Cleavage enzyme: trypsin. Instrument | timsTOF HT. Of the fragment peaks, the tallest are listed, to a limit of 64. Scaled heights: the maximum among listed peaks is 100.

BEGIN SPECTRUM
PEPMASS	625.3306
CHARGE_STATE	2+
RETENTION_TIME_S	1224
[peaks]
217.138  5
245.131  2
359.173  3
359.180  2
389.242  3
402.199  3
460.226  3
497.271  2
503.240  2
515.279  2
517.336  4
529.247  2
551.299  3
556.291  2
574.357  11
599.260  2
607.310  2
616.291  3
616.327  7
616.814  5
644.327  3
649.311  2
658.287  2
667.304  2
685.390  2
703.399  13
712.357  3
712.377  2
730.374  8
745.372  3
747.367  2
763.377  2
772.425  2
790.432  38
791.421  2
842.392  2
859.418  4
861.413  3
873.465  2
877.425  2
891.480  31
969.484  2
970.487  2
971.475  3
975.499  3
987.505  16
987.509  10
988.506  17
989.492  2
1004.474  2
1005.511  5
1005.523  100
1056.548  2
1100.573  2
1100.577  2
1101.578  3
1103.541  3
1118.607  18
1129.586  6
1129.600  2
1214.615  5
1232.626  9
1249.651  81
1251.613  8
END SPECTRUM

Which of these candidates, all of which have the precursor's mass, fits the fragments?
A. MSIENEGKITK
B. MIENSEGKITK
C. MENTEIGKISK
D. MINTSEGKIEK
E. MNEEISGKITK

Candidate D: MINTSEGKIEK.

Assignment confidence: 99%
Fragment matches:
| m/z | ion |
|---|---|
| 217.138 | a2 |
| 245.131 | b2 |
| 359.173 | b3 |
| 389.242 | y3 |
| 402.199 | internal SEGK |
| 460.226 | b4 |
| 517.336 | y4 |
| 529.247 | b5-H2O |
| 551.299 | y10-NH3^2+ |
| 574.357 | y5 |
| 616.327 | prec-H2O^2+ |
| 616.814 | prec-NH3^2+ |
| 658.287 | b6-H2O |
| 685.390 | y6-H2O |
| 703.399 | y6 |
| 772.425 | y7-H2O |
| 790.432 | y7 |
| 861.413 | b8 |
| 873.465 | y8-H2O |
| 891.480 | y8 |
| 987.509 | y9-H2O |
| 1005.523 | y9 |
| 1101.578 | y10-NH3 |
| 1103.541 | b10 |
| 1118.607 | y10 |
| 1249.651 | prec |